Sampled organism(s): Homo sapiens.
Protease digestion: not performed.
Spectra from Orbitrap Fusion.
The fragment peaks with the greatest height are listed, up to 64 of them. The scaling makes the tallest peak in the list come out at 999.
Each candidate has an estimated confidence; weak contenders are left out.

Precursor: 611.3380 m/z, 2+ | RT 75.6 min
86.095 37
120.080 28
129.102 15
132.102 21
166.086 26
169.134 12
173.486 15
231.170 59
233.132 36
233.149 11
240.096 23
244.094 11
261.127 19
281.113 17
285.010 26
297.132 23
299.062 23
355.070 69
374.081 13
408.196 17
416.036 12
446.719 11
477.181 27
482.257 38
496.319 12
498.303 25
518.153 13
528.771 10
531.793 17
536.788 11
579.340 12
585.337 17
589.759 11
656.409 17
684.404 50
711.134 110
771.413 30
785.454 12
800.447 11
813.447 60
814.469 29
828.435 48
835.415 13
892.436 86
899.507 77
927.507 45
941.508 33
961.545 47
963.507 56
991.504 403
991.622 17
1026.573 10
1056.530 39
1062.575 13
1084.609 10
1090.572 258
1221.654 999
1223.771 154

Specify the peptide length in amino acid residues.
Peptide length = 11 residues.

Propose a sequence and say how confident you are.
M(ox)LFVRGDGVVL
Confidence: almost certain

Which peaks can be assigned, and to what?
imm. L/I = 86.10; imm. F = 120.08; y1 = 132.10; y2 = 231.17; a2 = 233.13; b2 = 261.13; b3 = 408.20; b8 2+ = 446.72; b10-H2O 2+ = 536.79; parent-CH4SO 2+ = 579.34; b7-CH4SO = 771.41; y8 = 814.47; b8-CH4SO = 828.44; b7 = 835.42; b8 = 892.44; b9-CH4SO = 927.51; y9 = 961.55; a9 = 963.51; b9 = 991.50; b10-CH4SO = 1026.57; a10 = 1062.58; b10 = 1090.57

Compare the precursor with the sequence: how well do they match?
Theoretical m/z 611.3366; mass error +2.2 ppm.

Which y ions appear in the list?
y1, y2, y8 and y9.

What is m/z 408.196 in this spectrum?
That peak, m/z 408.196, is b3: the first 3 residues (MLF), charge 1+.

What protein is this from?
U6 snRNA-associated Sm-like protein LSm3 (LSM3, P62310), residues 84 to 94.